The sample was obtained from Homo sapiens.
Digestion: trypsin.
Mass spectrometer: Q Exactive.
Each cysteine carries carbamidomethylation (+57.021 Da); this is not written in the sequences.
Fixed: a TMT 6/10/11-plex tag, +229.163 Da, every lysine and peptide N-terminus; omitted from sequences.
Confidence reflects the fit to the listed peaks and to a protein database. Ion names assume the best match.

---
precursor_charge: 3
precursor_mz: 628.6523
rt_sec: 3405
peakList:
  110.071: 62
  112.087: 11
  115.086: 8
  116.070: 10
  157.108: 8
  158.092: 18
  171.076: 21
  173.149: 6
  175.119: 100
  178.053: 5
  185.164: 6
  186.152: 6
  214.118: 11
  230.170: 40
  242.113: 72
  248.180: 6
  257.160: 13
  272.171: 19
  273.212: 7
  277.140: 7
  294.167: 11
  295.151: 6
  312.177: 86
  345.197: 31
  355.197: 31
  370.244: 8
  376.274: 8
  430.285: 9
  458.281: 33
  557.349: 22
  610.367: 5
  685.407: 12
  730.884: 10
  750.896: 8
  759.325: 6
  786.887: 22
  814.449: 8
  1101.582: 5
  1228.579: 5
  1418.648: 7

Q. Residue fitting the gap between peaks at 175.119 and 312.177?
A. Measured gap 137.058 versus residue mass 137.059: a match to histidine (H).

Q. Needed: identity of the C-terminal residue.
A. Arginine, written R.

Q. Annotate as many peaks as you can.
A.
y1 +R 175.119
y2 +H 312.177
b1 +D 345.197
b2 +I 458.281
b3 +V 557.349
b4 +Q 685.407
b5 +E 814.449
b11^2 786.887
y1-H2O 157.108
y1-NH3 158.092
y2-H2O 294.167
y2-NH3 295.151
a2 430.285
immonium H 110.071
immonium R-NH3 112.087
cleaved tag 230.170

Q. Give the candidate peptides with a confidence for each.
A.
* DIVQETQREEDHR: confident